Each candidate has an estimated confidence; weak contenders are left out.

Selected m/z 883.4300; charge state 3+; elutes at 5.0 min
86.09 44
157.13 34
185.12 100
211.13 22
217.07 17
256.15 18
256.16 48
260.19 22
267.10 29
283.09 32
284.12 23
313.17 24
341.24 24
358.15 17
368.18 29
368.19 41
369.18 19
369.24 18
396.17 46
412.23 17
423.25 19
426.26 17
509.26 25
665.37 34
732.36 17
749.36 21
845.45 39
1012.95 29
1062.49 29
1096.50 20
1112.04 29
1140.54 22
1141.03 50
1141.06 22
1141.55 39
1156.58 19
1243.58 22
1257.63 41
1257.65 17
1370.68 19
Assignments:
m/z 157.13: a2
m/z 256.16: b3
m/z 260.19: y2
m/z 369.24: b4
m/z 423.25: y3
m/z 426.26: b5
m/z 665.37: y5
m/z 1012.95: y17++
m/z 1062.49: y18++
m/z 1096.50: y9
m/z 1112.04: y19++
m/z 1140.54: y20++
m/z 1141.03: y20++ iso1
m/z 1141.06: y20++ iso1
m/z 1141.55: y20++ iso2
m/z 1243.58: y10
Hits:
1. LAALGVVDSEIAHEFNSN[Deamidated]DLEYLK 0.45
2. LAALGVVDSEIAHEFN[Deamidated]SNDLEYLK 0.40
Too few site-determining ions to place the modification firmly.
Protein match: Isoleucine--tRNA ligase (ileS, A0AAX0RJK4); Precursor neutral mass: 2647.268 Da

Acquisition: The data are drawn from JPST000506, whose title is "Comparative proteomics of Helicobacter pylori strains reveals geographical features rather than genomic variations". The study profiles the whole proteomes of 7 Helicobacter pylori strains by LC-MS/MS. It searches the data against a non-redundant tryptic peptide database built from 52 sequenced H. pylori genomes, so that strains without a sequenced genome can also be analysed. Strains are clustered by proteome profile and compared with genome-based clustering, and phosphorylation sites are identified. Conditions of this sample: organism: Helicobacter pylori. Proteins were subjected to digestion with trypsin.